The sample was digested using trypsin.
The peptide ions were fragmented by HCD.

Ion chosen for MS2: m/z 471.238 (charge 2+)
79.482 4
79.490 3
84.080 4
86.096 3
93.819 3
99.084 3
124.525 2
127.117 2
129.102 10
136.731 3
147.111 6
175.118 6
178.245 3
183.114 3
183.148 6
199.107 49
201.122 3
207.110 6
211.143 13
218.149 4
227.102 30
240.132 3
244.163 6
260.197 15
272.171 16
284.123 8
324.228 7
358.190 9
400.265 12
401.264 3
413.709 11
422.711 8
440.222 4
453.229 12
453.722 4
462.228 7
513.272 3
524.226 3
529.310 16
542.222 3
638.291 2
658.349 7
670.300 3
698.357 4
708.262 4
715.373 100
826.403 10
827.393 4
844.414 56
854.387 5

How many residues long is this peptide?
It has 9 residues.

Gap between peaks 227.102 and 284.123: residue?
Observed 57.021, residue mass 57.021, matched to glycine (G).

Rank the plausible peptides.
[Acetyl]-PSGGTDIPR
Estimated probability: 90%

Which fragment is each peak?
imm(L/I) 86.096, y(1) 175.118, internal IP-28 183.148, a(2) 199.107, internal IP 211.143, b(2) 227.102, y(2) 272.171, b(3) 284.123, y(7)^2 358.190, precursor-18^2 462.228, y(6) 658.349, b(7) 670.300, y(7) 715.373

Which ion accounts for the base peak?
m/z 715.373 is y(7): the last 7 residues (GGTDIPR), charge 1+.

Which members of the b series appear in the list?
b2, b3 and b7.